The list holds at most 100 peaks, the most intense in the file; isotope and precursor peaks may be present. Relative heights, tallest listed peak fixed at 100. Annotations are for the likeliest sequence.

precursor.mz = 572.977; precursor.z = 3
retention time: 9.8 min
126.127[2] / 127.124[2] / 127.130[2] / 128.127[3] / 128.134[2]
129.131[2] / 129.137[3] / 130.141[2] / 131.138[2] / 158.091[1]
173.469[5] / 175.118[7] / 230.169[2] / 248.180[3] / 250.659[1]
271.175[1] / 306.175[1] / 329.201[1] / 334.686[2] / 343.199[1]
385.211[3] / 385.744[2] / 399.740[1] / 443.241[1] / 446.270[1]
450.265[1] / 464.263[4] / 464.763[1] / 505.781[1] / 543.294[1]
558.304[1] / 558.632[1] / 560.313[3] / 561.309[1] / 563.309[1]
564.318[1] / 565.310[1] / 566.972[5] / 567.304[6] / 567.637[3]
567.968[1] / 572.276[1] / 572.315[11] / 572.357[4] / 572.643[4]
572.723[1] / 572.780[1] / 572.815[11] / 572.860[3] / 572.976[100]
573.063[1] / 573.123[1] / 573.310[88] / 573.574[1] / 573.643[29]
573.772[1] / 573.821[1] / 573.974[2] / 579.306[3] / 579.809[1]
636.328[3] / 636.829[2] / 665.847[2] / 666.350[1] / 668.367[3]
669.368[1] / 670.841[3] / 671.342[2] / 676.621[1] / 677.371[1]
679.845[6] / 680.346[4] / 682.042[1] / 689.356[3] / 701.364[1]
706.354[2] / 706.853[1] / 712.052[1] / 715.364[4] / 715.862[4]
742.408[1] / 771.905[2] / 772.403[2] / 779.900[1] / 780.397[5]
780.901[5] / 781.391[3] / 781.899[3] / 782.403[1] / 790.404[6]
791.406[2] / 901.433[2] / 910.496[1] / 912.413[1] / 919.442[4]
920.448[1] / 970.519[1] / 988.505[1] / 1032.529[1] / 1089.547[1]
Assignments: 175.118: y_1 +R, 446.270: y_4 +SAL, 560.313: y_5 +N, 689.356: y_6 +E, 790.404: y_7 +T, 919.442: y_8 +E, 1032.529: y_9 +L, 1089.547: y_10 +G, 250.659: b_2++ +[+229.1629]-RN, 343.199: b_4++ +QG, 399.740: b_5++ +L, 464.263: b_6++ +E, 579.306: b_8++ +TE, 636.328: b_9++ +N, 679.845: b_10++ +S, 715.364: b_11++ +A, 771.905: b_12++ +L, 158.091: y_1-NH3, 271.175: y_2-NH3, 901.433: y_8-H2O, 306.175: b_3-NH3++, 668.367: b_4-NH3, 334.686: b_4-NH3++, 910.496: b_6-NH3, 505.781: b_7-H2O++, 670.841: b_10-H2O++, 706.354: b_11-H2O++, 566.972: parent-H2O+++, 567.304: parent-NH3+++, 572.976: parent+++, 230.169: intact tag, 126.127: reporter, 127.124: reporter, 127.130: reporter, 128.127: reporter, 128.134: reporter, 129.131: reporter, 129.137: reporter, 130.141: reporter, 131.138: reporter, 464.763: b_6++ M+1, 567.637: parent-NH3+++ M+1, 567.968: parent-NH3+++ M+2, 573.310: parent+++ M+1, 573.643: parent+++ M+2, 573.974: parent+++ M+3, 579.809: b_8++ M+1, 636.829: b_9++ M+1, 669.368: b_4-NH3 M+1, 671.342: b_10-H2O++ M+1, 680.346: b_10++ M+1, 706.853: b_11-H2O++ M+1, 715.862: b_11++ M+1, 772.403: b_12++ M+1, 791.406: y_7 M+1, 920.448: y_8 M+1
Potential peptides:
1) [+229.1629]-RNQGLETENSALR (prob. 99%)
PTMs: a TMT 6/10/11-plex tag on the N-terminus
Molecular formula: C67[13C]4H122N23[15N]O25
Share of listed intensity explained: 79%
Bonds covered: 11 of 12
Source protein: BHLH domain-containing protein (CTHT_0011280, G0S0U6)
Position in protein: 327-339
Order not shown by the fragments: R1-N2

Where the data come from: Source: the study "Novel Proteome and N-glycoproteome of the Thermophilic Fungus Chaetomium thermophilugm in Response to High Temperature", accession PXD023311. The biological material was derived from Thermochaetoides thermophila. Enzymatic digestion was performed using trypsin. Which instrument and fragmentation? Q Exactive Plus and HCD.